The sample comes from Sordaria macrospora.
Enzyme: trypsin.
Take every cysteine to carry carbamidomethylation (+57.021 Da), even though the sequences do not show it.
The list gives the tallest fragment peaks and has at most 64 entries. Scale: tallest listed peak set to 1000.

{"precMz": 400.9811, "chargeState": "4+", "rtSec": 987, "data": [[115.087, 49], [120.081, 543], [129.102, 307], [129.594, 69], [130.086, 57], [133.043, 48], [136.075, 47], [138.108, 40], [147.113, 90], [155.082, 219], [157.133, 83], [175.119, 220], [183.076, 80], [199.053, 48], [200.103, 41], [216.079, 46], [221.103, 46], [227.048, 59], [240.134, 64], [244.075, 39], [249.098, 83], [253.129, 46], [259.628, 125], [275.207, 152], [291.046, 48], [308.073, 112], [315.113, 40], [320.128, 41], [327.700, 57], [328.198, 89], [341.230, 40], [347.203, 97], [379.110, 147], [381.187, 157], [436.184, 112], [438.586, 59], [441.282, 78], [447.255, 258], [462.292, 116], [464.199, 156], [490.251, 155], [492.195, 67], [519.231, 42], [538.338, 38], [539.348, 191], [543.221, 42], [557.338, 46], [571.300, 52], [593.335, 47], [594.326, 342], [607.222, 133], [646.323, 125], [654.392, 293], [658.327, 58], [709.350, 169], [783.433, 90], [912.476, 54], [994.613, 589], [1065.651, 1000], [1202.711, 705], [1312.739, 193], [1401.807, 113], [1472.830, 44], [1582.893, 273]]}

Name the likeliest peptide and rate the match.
{"QAAQHAALRPPLATR": 0.99}

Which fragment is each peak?
175.119 = y1+, 347.203 = y3+, 557.338 = y5+, 654.392 = y6+, 327.700 = y6++, 462.292 = y8++, 994.613 = y9+, 1065.651 = y10+, 1202.711 = y11+, 1401.807 = y13+, 1472.830 = y14+, 200.103 = b2+, 183.076 = b2-NH3+, 253.129 = b3-H2O+, 381.187 = b4-H2O+, 519.231 = b5-NH3+, 259.628 = b5-H2O++, 341.230 = ALR internal

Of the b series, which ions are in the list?
b2.

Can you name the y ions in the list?
y1, y3, y5, y6, y8, y9, y10, y11, y13 and y14.